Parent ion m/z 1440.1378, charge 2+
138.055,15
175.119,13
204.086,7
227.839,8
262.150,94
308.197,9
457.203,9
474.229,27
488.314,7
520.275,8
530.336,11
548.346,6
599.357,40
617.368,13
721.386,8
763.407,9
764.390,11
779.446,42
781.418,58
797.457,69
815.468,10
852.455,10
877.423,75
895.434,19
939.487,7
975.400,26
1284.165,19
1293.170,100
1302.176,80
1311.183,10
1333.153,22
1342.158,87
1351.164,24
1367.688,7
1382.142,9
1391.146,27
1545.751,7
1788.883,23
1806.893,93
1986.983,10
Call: (tmtpro)-SRS(ph)PT(ph)PPSS(ph)AGLGSNSAPPIPDSR [0.30]; else (tmtpro)-SRS(ph)PT(ph)PPS(ph)SAGLGSNSAPPIPDSR [0.30]; else (tmtpro)-S(ph)RS(ph)PT(ph)PPSSAGLGSNSAPPIPDSR [0.10]; else (tmtpro)-SRS(ph)PT(ph)PPSSAGLGS(ph)NSAPPIPDSR [0.05]
The fragments leave the site open.
Neutral mass: 2878.261 Da
Peak annotations under the best match: y1 175.119, y2 262.150, y4 474.229, y7 781.418, y8 852.455, y9 939.487, y14 1367.688, b2 548.346, y4-NH3 457.203, y7-H2O 763.407, y7-NH3 764.390, y19-H3PO4 1788.883, b2-H2O 530.336, b3-H3PO4 617.368, b5-H3PO4 895.434, b5-H2O 975.400, prec-H3PO4++ 1391.146, int(PPI) 308.197, int(PPIPD) 520.275

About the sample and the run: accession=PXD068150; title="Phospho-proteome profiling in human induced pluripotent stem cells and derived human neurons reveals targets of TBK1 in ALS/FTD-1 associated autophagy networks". Biological source: Homo sapiens. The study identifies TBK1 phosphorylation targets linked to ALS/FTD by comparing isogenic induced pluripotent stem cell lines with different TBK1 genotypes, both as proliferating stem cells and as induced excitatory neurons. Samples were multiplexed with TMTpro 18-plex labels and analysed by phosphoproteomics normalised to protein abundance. Recorded for this sample: method: TMTpro 18-plex, Orbitrap HCD MS2. Digestion protease: trypsin. Fragmented using HCD.